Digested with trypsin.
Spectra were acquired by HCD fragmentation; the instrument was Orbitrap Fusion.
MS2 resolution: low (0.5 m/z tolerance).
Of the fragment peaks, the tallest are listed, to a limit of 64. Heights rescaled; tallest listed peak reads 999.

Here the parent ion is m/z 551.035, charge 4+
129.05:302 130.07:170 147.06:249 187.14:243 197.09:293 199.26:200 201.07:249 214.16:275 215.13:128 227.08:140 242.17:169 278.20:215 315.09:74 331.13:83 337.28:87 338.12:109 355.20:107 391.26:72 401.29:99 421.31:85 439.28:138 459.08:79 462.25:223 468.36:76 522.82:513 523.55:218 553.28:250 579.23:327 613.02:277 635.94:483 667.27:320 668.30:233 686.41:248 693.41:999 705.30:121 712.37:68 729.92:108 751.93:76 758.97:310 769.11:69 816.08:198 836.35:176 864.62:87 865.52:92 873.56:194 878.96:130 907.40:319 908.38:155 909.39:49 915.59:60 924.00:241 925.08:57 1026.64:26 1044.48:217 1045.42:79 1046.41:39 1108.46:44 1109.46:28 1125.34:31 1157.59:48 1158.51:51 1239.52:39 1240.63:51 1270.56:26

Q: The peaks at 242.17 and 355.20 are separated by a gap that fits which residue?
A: Gap: 113.03 | Match: leucine or isoleucine (L/I) | Residue mass: 113.08

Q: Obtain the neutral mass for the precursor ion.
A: Result 2200.111 Da; calc: (m/z − 1.00728) × 4.

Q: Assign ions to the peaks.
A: 147.06 y1, 278.20 y2, 391.26 y3, 462.25 y4, 705.30 y6, 836.35 y7, 907.40 y8, 1270.56 y11, 635.94 y11^2, 693.41 y12^2, 758.97 y13^2, 816.08 y14^2, 873.56 y15^2, 924.00 y16^2, 242.17 b2, 355.20 b3, 129.05 y1-H2O, 864.62 y15-H2O^2, 337.28 b3-H2O, 338.12 b3-NH3, 439.28 b4-NH3, 553.28 b5-H2O, 667.27 b6-H2O, 214.16 a2, 522.82 b9^2 or y9^2, 579.23 y10^2 or b10^2, 1044.48 y9 or b9, 908.38 y8+i

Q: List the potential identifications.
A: QLLTDNMDILHAMKDALMK, probability 0.99

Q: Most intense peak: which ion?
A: Peak at m/z 693.41, assigned y12^2: the last 12 residues (DILHAMKDALMK), charge 2+.

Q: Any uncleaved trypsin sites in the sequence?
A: The count is 1, after K14.

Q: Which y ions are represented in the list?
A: y1, y2, y3, y4, y6, y7, y8, y11, y12, y13, y14, y15 and y16.

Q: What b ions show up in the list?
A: b2 and b3.